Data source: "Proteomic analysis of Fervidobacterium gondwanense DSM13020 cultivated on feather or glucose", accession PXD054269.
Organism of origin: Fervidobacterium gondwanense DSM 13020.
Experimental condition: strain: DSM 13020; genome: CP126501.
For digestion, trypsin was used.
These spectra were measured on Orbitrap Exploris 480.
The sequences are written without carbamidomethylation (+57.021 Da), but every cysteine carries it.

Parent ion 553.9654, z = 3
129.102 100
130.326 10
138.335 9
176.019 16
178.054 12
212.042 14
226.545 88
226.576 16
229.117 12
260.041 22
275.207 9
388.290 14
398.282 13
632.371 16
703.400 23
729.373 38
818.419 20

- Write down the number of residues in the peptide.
  The peptide is 15 residues long.

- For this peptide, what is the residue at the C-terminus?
  Lysine, K.

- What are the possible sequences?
  GVKLDTDLDAEDLKK
Conf.: 0.99

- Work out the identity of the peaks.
  129.102 [a2] | 229.117 [internal LD] | 275.207 [y2] | 388.290 [y3] | 398.282 [b4] | 632.371 [y5] | 703.400 [y6] | 729.373 [b7] | 818.419 [y7]

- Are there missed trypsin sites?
  2 skipped, after K3 and K14.

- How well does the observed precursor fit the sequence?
  We calculate m/z 553.9648, so the error is +1.0 ppm.